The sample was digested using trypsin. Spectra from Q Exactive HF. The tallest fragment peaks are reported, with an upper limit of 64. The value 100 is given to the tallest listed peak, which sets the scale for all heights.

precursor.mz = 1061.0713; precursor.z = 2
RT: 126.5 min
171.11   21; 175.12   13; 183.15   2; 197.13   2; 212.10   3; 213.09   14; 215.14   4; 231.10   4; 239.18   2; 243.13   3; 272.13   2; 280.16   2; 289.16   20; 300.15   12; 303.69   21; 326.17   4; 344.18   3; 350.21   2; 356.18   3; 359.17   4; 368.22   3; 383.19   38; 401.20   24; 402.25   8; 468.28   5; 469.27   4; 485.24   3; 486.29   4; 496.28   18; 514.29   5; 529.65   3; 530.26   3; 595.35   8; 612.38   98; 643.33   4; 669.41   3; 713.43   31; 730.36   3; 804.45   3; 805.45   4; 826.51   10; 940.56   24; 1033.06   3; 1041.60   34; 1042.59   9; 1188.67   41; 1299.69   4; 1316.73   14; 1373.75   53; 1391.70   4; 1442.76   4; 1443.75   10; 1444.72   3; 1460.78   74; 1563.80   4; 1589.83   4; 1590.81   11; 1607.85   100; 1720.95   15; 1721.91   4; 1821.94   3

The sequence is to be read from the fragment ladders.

The precursor at m/z 1061.0713, charge 2+, has a neutral mass of 2120.128 Da.

y ladder, starting at 19.018 for water plus a proton, read from the C-terminus:
y1 175.12: +156.10 = R
y2 289.16: +114.04 = N
y3 402.25: +113.09 = L/I
y5 612.38: +210.13 = perhaps L/I + P (order unknown)
y6 713.43: +101.05 = T
y7 826.51: +113.08 = L/I
y8 940.56: +114.05 = N
y9 1041.60: +101.04 = T
y10 1188.67: +147.07 = F
y11 1316.73: +128.06 = Q
y12 1373.75: +57.02 = G
y13 1460.78: +87.03 = S
y14 1607.85: +147.07 = F
y15 1720.95: +113.10 = L/I
MH+ minus the last y ion: 400.19 = a gap, left open

b ions in order from the N-terminus, measured from a proton (1.007):
b2 171.11: +170.10 = perhaps A + V, or G + L/I (order unknown)
b3 300.15: +129.04 = E
b4 401.20: +101.05 = T
b5 514.29: +113.09 = L/I

Sequence with mass gaps: [170.10 Da]ETLFSGQFTNLT[210.13 Da]LNR. L is written for L/I.

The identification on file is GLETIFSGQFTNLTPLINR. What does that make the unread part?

Gap 170.10 -> GL (170.106)
Gap 210.13 -> PL (210.137)
The whole peptide comes to 2120.127 Da, against 2120.128 measured.

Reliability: high
Annotation: y1 175.12, y2 289.16, y3 402.25, y5 612.38, y6 713.43, y7 826.51, y8 940.56, y9 1041.60, y10 1188.67, y11 1316.73, y12 1373.75, y13 1460.78, y14 1607.85, y15 1720.95, b2 171.11, b3 300.15, b4 401.20, b5 514.29, y2-NH3 272.13, y5-NH3 595.35, y13-H2O 1442.76, y13-NH3 1443.75, y14-H2O 1589.83, b4-H2O 383.19, b5-H2O 496.28, b13-NH3 1391.70, a5 486.29, int TI-H2O 197.13, int ET-H2O 213.09, int TI 215.14, int ET 231.10, int LE 243.13, int LET-H2O 326.17, int LET 344.18